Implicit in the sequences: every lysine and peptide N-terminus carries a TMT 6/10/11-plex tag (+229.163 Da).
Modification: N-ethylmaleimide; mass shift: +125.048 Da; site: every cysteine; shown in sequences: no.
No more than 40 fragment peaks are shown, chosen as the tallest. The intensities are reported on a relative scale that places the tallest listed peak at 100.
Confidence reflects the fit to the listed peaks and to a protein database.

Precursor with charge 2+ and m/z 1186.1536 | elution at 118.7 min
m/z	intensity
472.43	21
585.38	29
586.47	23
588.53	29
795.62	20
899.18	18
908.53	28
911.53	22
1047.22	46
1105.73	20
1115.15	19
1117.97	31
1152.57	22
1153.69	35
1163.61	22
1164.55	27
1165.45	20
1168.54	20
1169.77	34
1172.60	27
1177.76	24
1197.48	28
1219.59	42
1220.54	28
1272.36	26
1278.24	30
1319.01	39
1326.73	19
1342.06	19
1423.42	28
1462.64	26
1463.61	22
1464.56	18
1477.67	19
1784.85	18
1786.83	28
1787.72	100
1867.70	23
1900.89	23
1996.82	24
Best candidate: EILPLIEDSSNCDIVK
Confidence: 0.90
Modifications: only the fixed ones
Formula: C99[13C]8H177N21[15N]2O34S
Cleavages seen: 7 of 15
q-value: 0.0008
Taxon: Mus musculus
Neutral mass: 2370.293 Da
Residues whose order the peaks leave open: E1-I2, P4-L5, E7-D8, N11-D13, I14-K16
Peak assignments: 588.53 -> y3, 1219.59 -> y8, 1786.83 -> y13, 472.43 -> b2, 585.38 -> b3, 795.62 -> b5, 908.53 -> b6, 1152.57 -> b8, 1326.73 -> b10, 1220.54 -> y8+i

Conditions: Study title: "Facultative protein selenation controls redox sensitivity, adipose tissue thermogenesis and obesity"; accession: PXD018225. organism=Mus musculus. The peptides result from digestion with trypsin. Instrument and fragmentation method: LTQ Orbitrap Velos, CID. Fragment masses are of low resolution, good to about 0.5 m/z.